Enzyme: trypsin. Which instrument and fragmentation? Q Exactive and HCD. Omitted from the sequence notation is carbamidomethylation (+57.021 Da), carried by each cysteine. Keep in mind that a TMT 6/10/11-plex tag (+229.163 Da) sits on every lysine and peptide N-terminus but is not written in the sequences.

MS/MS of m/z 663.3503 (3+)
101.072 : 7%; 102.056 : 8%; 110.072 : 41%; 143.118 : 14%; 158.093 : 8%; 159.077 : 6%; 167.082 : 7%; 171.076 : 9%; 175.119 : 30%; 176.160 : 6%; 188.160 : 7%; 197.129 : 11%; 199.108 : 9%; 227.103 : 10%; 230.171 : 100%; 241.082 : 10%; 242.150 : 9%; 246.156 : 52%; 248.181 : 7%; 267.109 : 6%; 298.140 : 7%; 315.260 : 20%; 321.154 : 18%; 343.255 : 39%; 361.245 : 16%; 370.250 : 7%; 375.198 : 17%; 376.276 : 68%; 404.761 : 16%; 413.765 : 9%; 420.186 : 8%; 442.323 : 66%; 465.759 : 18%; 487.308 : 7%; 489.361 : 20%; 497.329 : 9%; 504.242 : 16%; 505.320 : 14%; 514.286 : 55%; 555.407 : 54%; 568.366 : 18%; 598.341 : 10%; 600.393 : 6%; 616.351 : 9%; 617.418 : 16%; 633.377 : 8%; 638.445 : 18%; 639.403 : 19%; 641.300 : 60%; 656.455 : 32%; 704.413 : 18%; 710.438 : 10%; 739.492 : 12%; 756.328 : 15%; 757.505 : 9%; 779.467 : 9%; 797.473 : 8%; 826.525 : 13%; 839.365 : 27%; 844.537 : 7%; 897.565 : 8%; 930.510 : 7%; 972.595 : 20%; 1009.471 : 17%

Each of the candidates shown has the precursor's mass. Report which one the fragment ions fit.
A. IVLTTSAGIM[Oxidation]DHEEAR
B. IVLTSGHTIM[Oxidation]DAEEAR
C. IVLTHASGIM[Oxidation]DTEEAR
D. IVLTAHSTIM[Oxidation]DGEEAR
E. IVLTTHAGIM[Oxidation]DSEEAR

Candidate A.

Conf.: very strong, 99%
Peak labels:
| m/z | ion |
|---|---|
| 102.056 | immonium E |
| 110.072 | immonium H |
| 158.093 | y1-17 |
| 159.077 | int SA |
| 175.119 | y1 |
| 230.171 | intact tag |
| 242.150 | int AGI |
| 246.156 | y2 |
| 267.109 | int HE |
| 315.260 | a1 |
| 321.154 | y5^2+ |
| 343.255 | b1 |
| 375.198 | y3 |
| 442.323 | b2 |
| 504.242 | y4 |
| 555.407 | b3 |
| 638.445 | b4-18 |
| 641.300 | y5 |
| 656.455 | b4 |
| 739.492 | b5-18 |
| 756.328 | y6 |
| 757.505 | b5 |
| 826.525 | b6-18 |
| 839.365 | y7-64 |
| 844.537 | b6 |
| 897.565 | b7-18 |
| 972.595 | b8 |
| 1009.471 | y9-64 |